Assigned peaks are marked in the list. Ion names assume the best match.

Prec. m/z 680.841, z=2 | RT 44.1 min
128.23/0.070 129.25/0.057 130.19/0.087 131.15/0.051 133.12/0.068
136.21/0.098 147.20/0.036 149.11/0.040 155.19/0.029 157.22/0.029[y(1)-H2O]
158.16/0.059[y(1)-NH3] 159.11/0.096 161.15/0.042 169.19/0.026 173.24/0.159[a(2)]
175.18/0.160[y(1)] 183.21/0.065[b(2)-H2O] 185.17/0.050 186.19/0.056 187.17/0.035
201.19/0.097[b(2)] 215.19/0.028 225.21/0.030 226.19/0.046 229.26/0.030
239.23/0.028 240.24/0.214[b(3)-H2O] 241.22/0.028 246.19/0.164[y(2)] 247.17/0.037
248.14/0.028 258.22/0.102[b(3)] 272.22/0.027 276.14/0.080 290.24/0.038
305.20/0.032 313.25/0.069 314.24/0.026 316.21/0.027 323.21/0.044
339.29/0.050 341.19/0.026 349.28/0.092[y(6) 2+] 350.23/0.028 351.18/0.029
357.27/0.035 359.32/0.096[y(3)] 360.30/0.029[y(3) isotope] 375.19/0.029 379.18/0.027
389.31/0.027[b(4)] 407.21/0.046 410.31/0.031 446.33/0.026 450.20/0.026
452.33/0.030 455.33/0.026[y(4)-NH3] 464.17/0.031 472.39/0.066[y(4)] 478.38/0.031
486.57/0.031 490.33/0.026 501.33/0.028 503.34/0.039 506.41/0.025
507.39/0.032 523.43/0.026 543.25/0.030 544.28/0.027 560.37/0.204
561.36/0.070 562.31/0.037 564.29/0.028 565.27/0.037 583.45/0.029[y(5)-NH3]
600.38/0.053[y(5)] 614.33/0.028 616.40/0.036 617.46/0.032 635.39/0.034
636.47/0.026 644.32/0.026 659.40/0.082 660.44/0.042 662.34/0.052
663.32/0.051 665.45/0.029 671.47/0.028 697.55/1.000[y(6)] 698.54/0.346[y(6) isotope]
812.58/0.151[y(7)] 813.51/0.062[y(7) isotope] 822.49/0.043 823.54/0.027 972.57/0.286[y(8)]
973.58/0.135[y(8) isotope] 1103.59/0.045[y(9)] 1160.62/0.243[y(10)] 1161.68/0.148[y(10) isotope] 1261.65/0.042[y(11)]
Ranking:
- VTGMC(+57.02)DPQLLAR, 99%
Formula: C56H97N17O18S2; Bond coverage: 11 of 11; Residues whose order the peaks leave open: none

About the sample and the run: The sample was prepared from Trypanosoma brucei. Experimental condition: strain: procyclic form 29-13; material: mitochondrial extract; extract: streptavidin pulldown of biotinylated proteins; genotype: RESC6-TurboID, RESC14 RNAi. The protease here was trypsin. Acquisition: HCD on Orbitrap Fusion Lumos. The fragment scans are low resolution (about ±0.5 m/z).